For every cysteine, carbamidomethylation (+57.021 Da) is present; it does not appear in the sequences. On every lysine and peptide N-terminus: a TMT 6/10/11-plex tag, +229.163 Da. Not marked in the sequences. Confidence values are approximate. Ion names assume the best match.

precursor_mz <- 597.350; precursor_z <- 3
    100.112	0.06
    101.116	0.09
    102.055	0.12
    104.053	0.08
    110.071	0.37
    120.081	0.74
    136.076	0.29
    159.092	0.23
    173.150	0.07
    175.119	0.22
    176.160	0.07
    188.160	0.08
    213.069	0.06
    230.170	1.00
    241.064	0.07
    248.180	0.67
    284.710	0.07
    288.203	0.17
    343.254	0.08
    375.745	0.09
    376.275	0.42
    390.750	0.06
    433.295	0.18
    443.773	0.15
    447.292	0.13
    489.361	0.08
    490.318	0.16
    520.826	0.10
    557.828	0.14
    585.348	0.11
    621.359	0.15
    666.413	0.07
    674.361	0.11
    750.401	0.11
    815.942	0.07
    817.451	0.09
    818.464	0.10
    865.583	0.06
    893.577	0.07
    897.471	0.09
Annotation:
| m/z | ion |
|---|---|
| 376.275 | y1 |
| 490.318 | y2 |
| 621.359 | y3 |
| 750.401 | y4 |
| 897.471 | y5 |
| 390.750 | b5^2 |
| 893.577 | b6 |
| 447.292 | b6^2 |
| 520.826 | b7^2 |
| 585.348 | b8^2 |
| 666.413 | b4-NH3 |
| 865.583 | a6 |
| 102.055 | immonium E |
| 104.053 | immonium M |
| 120.081 | immonium F |
| 230.170 | whole tag |
Peptide call: RPLSPLFEMNK (prob. 99%)
Chemical formula: C76[13C]8H138N18[15N]2O20S | Matched intensity: 49% | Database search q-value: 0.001 | Residues whose order the peaks leave open: R1-P5

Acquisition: Digestion enzyme: trypsin. MS/MS on Q Exactive, fragmentation by HCD.